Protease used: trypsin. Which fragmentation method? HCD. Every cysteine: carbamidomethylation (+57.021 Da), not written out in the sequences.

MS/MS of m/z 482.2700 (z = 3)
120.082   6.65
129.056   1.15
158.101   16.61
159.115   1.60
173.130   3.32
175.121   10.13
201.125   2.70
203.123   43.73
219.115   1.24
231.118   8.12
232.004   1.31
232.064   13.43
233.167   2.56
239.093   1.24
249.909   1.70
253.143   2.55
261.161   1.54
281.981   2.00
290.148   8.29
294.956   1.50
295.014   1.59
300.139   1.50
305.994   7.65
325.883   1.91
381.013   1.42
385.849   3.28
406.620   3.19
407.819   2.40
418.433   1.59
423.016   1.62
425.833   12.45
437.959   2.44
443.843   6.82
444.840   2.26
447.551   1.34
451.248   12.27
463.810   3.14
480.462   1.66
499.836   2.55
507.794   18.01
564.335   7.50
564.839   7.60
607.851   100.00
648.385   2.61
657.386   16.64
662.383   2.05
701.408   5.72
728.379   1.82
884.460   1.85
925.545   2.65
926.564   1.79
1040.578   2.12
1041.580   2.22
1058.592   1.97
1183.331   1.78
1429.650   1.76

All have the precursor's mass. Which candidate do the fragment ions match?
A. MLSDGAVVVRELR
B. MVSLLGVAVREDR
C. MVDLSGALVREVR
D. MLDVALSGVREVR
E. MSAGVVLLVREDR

B.

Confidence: probable
Fragment matches: 175.12 = y1+ | 290.15 = y2+ | 451.25 = y8++ | 507.79 = y9++ | 564.34 = y10++ | 607.85 = y11++ | 657.39 = y12++ | 231.12 = b2+ | 728.38 = y6-NH3+ | 884.46 = y8-NH3+ | 648.39 = y12-H2O++ | 300.14 = b3-H2O+ | 203.12 = a2+ | 173.13 = internal SL-CO | 201.13 = internal SL | 564.84 = y10++ M+1